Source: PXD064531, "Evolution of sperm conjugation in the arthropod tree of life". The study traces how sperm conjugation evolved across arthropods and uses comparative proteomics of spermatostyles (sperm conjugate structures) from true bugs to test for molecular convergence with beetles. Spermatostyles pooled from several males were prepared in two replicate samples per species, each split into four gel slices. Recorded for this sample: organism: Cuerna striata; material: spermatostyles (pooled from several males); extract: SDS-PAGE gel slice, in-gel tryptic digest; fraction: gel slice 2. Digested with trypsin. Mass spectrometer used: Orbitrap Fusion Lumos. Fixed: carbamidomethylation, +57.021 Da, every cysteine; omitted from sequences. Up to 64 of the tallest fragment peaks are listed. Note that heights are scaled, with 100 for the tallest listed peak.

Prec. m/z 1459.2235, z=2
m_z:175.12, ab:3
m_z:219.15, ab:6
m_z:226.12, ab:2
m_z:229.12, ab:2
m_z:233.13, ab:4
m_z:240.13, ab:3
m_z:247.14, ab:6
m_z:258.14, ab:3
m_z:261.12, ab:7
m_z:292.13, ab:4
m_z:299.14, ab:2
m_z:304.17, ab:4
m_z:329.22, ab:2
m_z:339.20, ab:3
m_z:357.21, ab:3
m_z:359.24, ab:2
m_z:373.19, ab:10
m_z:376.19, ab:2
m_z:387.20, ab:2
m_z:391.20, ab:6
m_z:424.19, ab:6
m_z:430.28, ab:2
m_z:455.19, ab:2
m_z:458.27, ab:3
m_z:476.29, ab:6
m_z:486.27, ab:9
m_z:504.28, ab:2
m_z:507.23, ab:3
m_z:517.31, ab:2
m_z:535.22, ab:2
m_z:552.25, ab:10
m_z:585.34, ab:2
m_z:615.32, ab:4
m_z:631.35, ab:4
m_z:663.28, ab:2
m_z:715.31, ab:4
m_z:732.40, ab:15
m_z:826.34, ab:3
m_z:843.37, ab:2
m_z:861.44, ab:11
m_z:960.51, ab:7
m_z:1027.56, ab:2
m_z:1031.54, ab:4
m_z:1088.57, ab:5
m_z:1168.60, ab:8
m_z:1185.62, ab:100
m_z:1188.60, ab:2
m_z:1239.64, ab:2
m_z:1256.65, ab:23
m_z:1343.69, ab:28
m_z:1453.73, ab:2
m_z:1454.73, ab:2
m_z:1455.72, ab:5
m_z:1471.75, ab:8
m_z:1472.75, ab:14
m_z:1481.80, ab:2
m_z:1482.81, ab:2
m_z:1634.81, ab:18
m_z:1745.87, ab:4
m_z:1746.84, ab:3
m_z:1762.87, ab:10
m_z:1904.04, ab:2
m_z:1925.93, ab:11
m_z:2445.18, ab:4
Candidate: none found
Observed mass: 2916.432 Da